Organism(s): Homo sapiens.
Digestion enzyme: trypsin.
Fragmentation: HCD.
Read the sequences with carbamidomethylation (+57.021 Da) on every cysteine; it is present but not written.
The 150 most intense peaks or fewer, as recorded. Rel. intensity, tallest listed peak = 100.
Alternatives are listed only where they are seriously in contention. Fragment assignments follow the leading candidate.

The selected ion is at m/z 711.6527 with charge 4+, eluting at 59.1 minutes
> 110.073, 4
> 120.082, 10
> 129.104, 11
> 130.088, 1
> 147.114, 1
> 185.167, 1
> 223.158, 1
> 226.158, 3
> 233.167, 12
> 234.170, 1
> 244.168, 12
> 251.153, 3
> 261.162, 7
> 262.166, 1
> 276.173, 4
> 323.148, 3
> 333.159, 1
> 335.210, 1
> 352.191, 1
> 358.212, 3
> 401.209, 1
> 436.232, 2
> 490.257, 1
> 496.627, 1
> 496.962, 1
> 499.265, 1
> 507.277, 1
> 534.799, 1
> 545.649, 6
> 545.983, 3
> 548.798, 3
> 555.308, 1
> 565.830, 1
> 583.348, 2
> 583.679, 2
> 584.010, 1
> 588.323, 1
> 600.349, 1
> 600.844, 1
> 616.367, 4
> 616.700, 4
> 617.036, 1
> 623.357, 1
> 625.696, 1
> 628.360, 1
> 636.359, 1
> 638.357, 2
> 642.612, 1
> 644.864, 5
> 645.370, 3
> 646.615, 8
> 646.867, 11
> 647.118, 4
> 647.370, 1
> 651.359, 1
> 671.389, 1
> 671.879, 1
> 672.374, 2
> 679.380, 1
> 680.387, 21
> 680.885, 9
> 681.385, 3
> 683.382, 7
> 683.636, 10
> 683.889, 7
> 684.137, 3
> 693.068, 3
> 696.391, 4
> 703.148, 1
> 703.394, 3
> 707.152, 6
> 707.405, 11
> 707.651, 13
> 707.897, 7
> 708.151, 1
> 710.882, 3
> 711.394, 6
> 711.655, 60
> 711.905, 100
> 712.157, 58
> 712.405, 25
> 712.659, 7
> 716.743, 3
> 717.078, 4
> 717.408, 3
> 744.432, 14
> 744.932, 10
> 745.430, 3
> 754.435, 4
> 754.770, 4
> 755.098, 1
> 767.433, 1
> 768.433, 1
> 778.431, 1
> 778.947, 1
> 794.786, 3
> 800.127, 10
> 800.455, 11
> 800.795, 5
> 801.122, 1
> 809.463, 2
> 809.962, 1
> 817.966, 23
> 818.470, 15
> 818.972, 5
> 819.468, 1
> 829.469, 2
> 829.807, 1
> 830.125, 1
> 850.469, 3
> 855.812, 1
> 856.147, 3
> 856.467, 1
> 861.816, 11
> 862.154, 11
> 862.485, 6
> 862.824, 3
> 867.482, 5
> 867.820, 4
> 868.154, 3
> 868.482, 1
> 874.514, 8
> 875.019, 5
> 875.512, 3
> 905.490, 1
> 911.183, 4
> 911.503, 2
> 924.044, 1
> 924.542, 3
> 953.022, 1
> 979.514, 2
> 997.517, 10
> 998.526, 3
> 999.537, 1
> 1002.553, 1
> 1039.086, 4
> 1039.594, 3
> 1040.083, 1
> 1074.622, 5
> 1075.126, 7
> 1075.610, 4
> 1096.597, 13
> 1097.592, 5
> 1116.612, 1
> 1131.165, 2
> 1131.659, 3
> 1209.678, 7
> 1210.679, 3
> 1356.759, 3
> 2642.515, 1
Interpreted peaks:
147.114 → y1
244.168 → y2
358.212 → y3
600.349 → y5
588.323 → y10^2+
644.864 → y11^2+
680.387 → y12^2+
744.432 → y13^2+
496.627 → y13^3+
817.966 → y14^2+
545.649 → y14^3+
874.514 → y15^2+
583.348 → y15^3+
924.044 → y16^2+
616.367 → y16^3+
1039.086 → y18^2+
693.068 → y18^3+
1074.622 → y19^2+
716.743 → y19^3+
1131.165 → y20^2+
754.435 → y20^3+
800.127 → y21^3+
861.816 → y23^3+
646.615 → y23^4+
683.382 → y24^4+
261.162 → b2
696.391 → b6
767.433 → b7
997.517 → b9
499.265 → b9^2+
1096.597 → b10
548.798 → b10^2+
1209.678 → b11
778.431 → b14^2+
829.469 → b22^3+
867.482 → b23^3+
129.104 → y1-H2O
130.088 → y1-NH3
226.158 → y2-H2O
636.359 → y11-NH3^2+
671.389 → y12-H2O^2+
671.879 → y12-NH3^2+
809.463 → y14-NH3^2+
1356.759 → y24-H2O^2+
850.469 → b8-H2O
979.514 → b9-H2O
490.257 → b9-H2O^2+
233.167 → a2
707.152 → prec-H2O^4+
707.405 → prec-NH3^4+
711.655 → prec^4+
223.158 → int(HL-CO)
251.153 → int(HL)
276.173 → int(FK)
323.148 → int(GQH)
333.159 → int(FGQ)
401.209 → int(ATEV)
436.232 → int(GQHL)
110.073 → Imm-H
120.082 → Imm-F
234.170 → a2 M+1
262.166 → b2 M+1
496.962 → y13^3+ M+1
545.983 → y14^3+ M+1
583.679 → y15^3+ M+1
584.010 → y15^3+ M+2
616.700 → y16^3+ M+1
617.036 → y16^3+ M+2
645.370 → y11^2+ M+1
646.867 → y23^4+ M+1
647.118 → y23^4+ M+2
647.370 → y23^4+ M+3
680.885 → y12^2+ M+1
681.385 → y12^2+ M+2
683.636 → y24^4+ M+1
683.889 → y24^4+ M+2
684.137 → y24^4+ M+3
707.651 → prec-NH3^4+ M+1
707.897 → prec-NH3^4+ M+2
708.151 → prec-NH3^4+ M+3
711.905 → prec^4+ M+1
712.157 → prec^4+ M+2
712.405 → prec^4+ M+3
717.078 → y19^3+ M+1
717.408 → y19^3+ M+2
744.932 → y13^2+ M+1
745.430 → y13^2+ M+2
754.770 → y20^3+ M+1
755.098 → y20^3+ M+2
768.433 → b7 M+1
800.455 → y21^3+ M+1
800.795 → y21^3+ M+2
801.122 → y21^3+ M+3
809.962 → y14-NH3^2+ M+1
818.470 → y14^2+ M+1
818.972 → y14^2+ M+2
819.468 → y14^2+ M+3
829.807 → b22^3+ M+1
862.154 → y23^3+ M+1
862.485 → y23^3+ M+2
862.824 → y23^3+ M+3
867.820 → b23^3+ M+1
868.154 → b23^3+ M+2
868.482 → b23^3+ M+3
875.019 → y15^2+ M+1
998.526 → b9 M+1
999.537 → b9 M+2
1039.594 → y18^2+ M+1
1075.126 → y19^2+ M+1
1097.592 → b10 M+1
1131.659 → y20^2+ M+1
1210.679 → b11 M+1
Ranking:
1) LFGQHLATEVIFKALTGFRNNKNPK (near certain)
Modified residues: none; Molecular formula: C131H207N37O34; Mass error: +7.4 ppm; Matched intensity: 92%; Backbone bonds with an ion: 17 of 24; From protein: Torsin-1B (TOR1B, O14657); Residues: 76-100; Organism: Homo sapiens; Observed mass: 2842.582 Da; Residues the ladder does not order: G3-Q4, T8-E9, T16-N20, N21-K22